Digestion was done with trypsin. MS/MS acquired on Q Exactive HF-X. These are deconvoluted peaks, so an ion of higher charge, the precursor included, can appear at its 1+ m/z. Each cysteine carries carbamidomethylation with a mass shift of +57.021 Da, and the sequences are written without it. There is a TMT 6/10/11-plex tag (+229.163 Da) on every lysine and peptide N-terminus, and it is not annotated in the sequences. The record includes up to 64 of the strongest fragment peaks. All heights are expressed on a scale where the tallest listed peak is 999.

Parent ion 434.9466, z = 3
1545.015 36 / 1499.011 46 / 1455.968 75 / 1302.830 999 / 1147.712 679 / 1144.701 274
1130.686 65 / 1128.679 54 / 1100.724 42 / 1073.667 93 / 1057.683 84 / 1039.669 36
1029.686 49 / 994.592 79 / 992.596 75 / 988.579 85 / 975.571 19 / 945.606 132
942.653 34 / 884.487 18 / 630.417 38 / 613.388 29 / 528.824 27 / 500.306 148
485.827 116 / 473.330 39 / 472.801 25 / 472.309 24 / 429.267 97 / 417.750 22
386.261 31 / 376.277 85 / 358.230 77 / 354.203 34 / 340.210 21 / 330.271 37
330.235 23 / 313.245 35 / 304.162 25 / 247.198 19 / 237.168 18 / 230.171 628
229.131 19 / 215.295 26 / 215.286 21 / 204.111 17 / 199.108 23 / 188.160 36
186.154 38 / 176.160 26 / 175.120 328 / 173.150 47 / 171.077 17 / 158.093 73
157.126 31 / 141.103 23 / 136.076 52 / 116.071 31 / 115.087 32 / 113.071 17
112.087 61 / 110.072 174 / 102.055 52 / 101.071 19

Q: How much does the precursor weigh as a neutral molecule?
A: With 1.00728 as the proton mass, (m/z − 1.00728) × 3 = 1301.818 Da.

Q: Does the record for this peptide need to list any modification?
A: No modification to report.

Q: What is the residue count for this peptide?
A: The peptide has 8 residues.

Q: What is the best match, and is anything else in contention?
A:
- QAALKSAR - 0.99

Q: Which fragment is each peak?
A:
  101.071 imm. Q
  112.087 imm. R-NH3
  158.093 y1-NH3
  175.120 y1
  229.131 y2-NH3
  230.171 tag ion
  330.235 a1
  358.230 b1
  429.267 b2
  472.309 a3
  485.827 b5 2+
  500.306 b3
  613.388 b4
  945.606 y7
  1029.686 a6
  1039.669 b6-H2O
  1057.683 b6
  1302.830 p

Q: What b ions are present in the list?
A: b1, b2, b3, b4, b5 and b6.